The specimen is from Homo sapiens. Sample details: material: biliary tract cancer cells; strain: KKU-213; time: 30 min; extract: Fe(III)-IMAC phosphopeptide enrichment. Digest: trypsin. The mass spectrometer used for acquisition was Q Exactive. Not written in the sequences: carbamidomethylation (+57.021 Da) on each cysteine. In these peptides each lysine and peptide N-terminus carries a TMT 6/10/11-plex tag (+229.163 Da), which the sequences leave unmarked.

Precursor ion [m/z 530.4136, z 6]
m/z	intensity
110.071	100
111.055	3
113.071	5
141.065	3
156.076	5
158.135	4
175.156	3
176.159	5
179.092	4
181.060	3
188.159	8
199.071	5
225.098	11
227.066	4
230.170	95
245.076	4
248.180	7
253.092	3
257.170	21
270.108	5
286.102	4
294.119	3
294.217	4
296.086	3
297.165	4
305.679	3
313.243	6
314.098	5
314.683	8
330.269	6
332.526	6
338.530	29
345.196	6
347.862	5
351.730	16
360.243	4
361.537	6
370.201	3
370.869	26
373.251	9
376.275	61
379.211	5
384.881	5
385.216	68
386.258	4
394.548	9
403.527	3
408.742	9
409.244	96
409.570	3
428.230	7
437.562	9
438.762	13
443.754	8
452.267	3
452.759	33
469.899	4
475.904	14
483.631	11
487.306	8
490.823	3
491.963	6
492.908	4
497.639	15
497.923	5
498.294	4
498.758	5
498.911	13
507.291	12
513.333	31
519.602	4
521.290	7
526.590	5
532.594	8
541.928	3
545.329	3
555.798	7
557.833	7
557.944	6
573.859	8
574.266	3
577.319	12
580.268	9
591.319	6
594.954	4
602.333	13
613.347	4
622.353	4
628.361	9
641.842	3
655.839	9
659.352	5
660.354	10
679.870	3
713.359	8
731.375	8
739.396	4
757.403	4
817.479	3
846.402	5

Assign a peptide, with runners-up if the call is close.
KDDSHS(ph)AEDS(ph)EDEKEDHK (0.90); alternatively KDDS(ph)HSAEDS(ph)EDEKEDHK (0.10)

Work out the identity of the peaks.
* 110.071 = imm H
* 225.098 = int(SH)
* 227.066 = int(ED-H2O)
* 230.170 = cleaved tag
* 245.076 = int(ED)
* 253.092 = int(DH)
* 257.170 = y2 2+
* 294.217 = b1 2+
* 305.679 = y3-H2O 2+
* 314.683 = y3 2+
* 347.862 = b5 3+
* 351.730 = b2 2+
* 370.201 = y4-H2O 2+
* 376.275 = y1
* 403.527 = b6 3+
* 409.244 = b3 2+
* 443.754 = b4-H2O 2+
* 452.759 = b4 2+
* 487.306 = int(EK)
* 513.333 = y2
* 521.290 = b5 2+
* 555.798 = b6-H3PO4 2+
* 557.833 = y5 2+
* 591.319 = b7-H3PO4 2+
* 602.333 = int(DEK)
* 613.347 = y6-H2O 2+
* 622.353 = y6 2+
* 628.361 = y3
* 655.839 = b8-H3PO4 2+
* 679.870 = y7 2+
* 713.359 = b9-H3PO4 2+
* 731.375 = int(EDEK)
* 739.396 = y4-H2O
* 757.403 = y4
* 817.479 = b3

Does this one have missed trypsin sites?
2, C-terminal to K1 and K14.

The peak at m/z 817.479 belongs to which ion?
The signal at m/z 817.479 is annotated b3: the first 3 residues (KDD), charge 1+.